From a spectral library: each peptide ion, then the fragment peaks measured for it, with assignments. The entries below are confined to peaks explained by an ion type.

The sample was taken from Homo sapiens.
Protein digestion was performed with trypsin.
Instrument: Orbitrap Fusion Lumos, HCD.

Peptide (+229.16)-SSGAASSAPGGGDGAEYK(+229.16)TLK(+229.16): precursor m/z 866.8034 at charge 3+
m/z: 230.1703 | I: 718 (whole tag)
m/z: 289.2093 | I: 59 (a(1))
m/z: 317.2020 | I: 132 (b(1))
m/z: 376.2758 | I: 235 (y(1))
m/z: 384.1526 | I: 72 (int. PGGGD)
m/z: 404.2361 | I: 122 (b(2))
m/z: 461.2596 | I: 97 (b(3))
m/z: 489.3608 | I: 178 (y(2))
m/z: 532.2943 | I: 212 (b(4))
m/z: 555.8704 | I: 205 (y(5)^2)
m/z: 590.4082 | I: 182 (y(3))
m/z: 603.3282 | I: 222 (b(5))
m/z: 620.3849 | I: 83 (y(6)^2)
m/z: 684.4193 | I: 999 (y(8)^2)
m/z: 690.3653 | I: 181 (b(6))
m/z: 759.3846 | I: 154 (b(7)-H2O)
m/z: 770.4374 | I: 83 (y(10)^2)
m/z: 777.3967 | I: 359 (b(7))
m/z: 798.9439 | I: 90 (y(11)^2)
m/z: 820.4333 | I: 155 (a(8))
m/z: 830.4261 | I: 149 (b(8)-H2O)
m/z: 848.4308 | I: 588 (b(8))
m/z: 860.7984 | I: 333 (p-H2O^3)
m/z: 875.9914 | I: 755 (y(13)^2)
m/z: 911.5150 | I: 148 (y(14)^2)
m/z: 947.6667 | I: 90 (y(4))
m/z: 998.5308 | I: 98 (y(16)^2)
m/z: 1002.5137 | I: 71 (b(10))
m/z: 1004.9976 | I: 116 (b(18)^2)
m/z: 1034.0475 | I: 105 (y(17)^2)
m/z: 1110.7383 | I: 134 (y(5))
m/z: 1231.5736 | I: 334 (b(13))
m/z: 1367.8422 | I: 102 (y(8))
m/z: 1488.6715 | I: 75 (b(16))
How sure: 99%

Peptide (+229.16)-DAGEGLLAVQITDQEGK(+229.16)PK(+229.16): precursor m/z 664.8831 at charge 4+
m/z: 143.1167 | I: 49 (int. GL-CO)
m/z: 171.1115 | I: 27 (int. GL)
m/z: 228.1329 | I: 83 (int. VQ)
m/z: 230.1690 | I: 254 (whole tag)
m/z: 299.1695 | I: 40 (int. AVQ)
m/z: 330.1635 | I: 48 (int. ITD)
m/z: 345.1948 | I: 28 (b(1))
m/z: 376.2752 | I: 73 (y(1))
m/z: 415.2876 | I: 35 (int. GK(+229.16))
m/z: 444.3063 | I: 202 (y(4)^2)
m/z: 473.2587 | I: 35 (b(3))
m/z: 473.3273 | I: 435 (y(2))
m/z: 508.8278 | I: 85 (y(5)^2)
m/z: 564.3434 | I: 83 (y(6)-NH3^2)
m/z: 572.8564 | I: 244 (y(6)^2)
m/z: 602.2976 | I: 80 (b(4))
m/z: 630.3703 | I: 173 (y(7)^2)
m/z: 659.3193 | I: 543 (b(5))
m/z: 671.8861 | I: 29 (y(8)-H2O^2)
m/z: 672.3870 | I: 39 (y(8)-NH3^2)
m/z: 680.8945 | I: 659 (y(8)^2)
m/z: 737.4360 | I: 495 (y(9)^2)
m/z: 744.4093 | I: 112 (a(6))
m/z: 772.4025 | I: 999 (b(6))
m/z: 792.4605 | I: 104 (y(10)-H2O^2)
m/z: 792.9550 | I: 232 (y(10)-NH3^2)
m/z: 801.4659 | I: 345 (y(10)^2)
m/z: 851.0007 | I: 149 (y(11)^2)
m/z: 857.4858 | I: 30 (a(7))
m/z: 885.4863 | I: 290 (b(7))
m/z: 887.6068 | I: 41 (y(4))
m/z: 956.5234 | I: 427 (b(8))
m/z: 1055.5916 | I: 122 (b(9))
m/z: 1183.6503 | I: 44 (b(10))
How sure: 99%

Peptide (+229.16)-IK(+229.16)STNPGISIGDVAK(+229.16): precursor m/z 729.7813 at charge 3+
m/z: 155.0814 | I: 41 (int. PG)
m/z: 230.1699 | I: 290 (whole tag)
m/z: 343.2532 | I: 38 (b(1))
m/z: 376.2761 | I: 273 (y(1))
m/z: 394.2773 | I: 37 (b(3)^2)
m/z: 444.8002 | I: 62 (b(4)^2)
m/z: 447.3129 | I: 275 (y(2))
m/z: 501.8212 | I: 539 (b(5)^2)
m/z: 546.3818 | I: 282 (y(3))
m/z: 550.3455 | I: 82 (b(6)^2)
m/z: 578.8583 | I: 999 (b(7)^2)
m/z: 593.3598 | I: 36 (y(10)^2)
m/z: 635.3996 | I: 378 (b(8)^2)
m/z: 661.4068 | I: 124 (y(4))
m/z: 669.9117 | I: 316 (b(9)-H2O^2)
m/z: 678.9172 | I: 447 (b(9)^2)
m/z: 718.4294 | I: 645 (y(5))
m/z: 724.1085 | I: 103 (p-NH3^3)
m/z: 726.4552 | I: 87 (b(10)-H2O^2)
m/z: 735.4631 | I: 47 (b(10)^2)
m/z: 763.9677 | I: 38 (b(11)^2)
m/z: 821.4835 | I: 167 (b(12)^2)
m/z: 831.5126 | I: 182 (y(6))
m/z: 888.5896 | I: 51 (b(4))
m/z: 918.5453 | I: 412 (y(7))
m/z: 1002.6334 | I: 283 (b(5))
m/z: 1031.6265 | I: 66 (y(8))
m/z: 1156.7081 | I: 71 (b(7))
m/z: 1185.6982 | I: 77 (y(10))
m/z: 1241.7902 | I: 45 (a(8))
m/z: 1269.7882 | I: 42 (b(8))
How sure: 99%